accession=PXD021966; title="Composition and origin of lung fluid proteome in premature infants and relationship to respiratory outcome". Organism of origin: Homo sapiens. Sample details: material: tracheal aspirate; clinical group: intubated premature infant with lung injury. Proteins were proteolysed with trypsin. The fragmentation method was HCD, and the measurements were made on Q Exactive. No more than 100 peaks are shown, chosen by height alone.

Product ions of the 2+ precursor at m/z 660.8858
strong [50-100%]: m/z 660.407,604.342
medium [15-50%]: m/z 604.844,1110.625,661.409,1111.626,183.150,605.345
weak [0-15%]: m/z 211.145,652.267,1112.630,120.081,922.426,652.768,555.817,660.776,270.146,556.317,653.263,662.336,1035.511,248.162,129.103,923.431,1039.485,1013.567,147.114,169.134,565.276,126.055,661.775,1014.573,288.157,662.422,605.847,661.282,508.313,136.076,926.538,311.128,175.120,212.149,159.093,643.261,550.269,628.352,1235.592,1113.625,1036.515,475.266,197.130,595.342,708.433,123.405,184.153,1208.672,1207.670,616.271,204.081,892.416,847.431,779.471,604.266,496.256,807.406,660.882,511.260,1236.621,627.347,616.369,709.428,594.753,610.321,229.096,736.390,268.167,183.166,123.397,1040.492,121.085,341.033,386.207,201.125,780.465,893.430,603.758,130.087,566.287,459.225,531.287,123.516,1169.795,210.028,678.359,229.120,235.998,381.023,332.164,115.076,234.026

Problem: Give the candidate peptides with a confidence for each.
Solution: IPPSFASIFLTK, probability 99%

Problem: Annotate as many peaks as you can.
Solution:
m/z 147.114: y1
m/z 248.162: y2
m/z 508.313: y4
m/z 708.433: y6
m/z 779.471: y7
m/z 926.538: y8
m/z 1013.567: y9
m/z 1110.625: y10
m/z 555.817: y10²⁺
m/z 1207.670: y11
m/z 604.342: y11²⁺
m/z 211.145: b2
m/z 129.103: y1-H2O
m/z 130.087: y1-NH3
m/z 595.342: y11-H2O²⁺
m/z 183.150: a2
m/z 660.882: precursor²⁺
m/z 201.125: internal SI
m/z 332.164: internal PSF
m/z 120.081: imm(F)
m/z 121.085: imm(F) iso1
m/z 184.153: a2 iso1
m/z 212.149: b2 iso1
m/z 556.317: y10²⁺ iso1
m/z 604.844: y11²⁺ iso1
m/z 605.345: y11²⁺ iso2
m/z 605.847: y11²⁺ iso3
m/z 1014.573: y9 iso1
m/z 1111.626: y10 iso1
m/z 1112.630: y10 iso2
m/z 1113.625: y10 iso3
m/z 1208.672: y11 iso1

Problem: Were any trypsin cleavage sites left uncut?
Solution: None present.

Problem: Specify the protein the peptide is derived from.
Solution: Immunoglobulin heavy constant mu (IGHM, P01871), residues 227 to 238 (other genes whose proteins hold it: 1).

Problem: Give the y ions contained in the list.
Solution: y1, y2, y4, y6, y7, y8, y9, y10 and y11.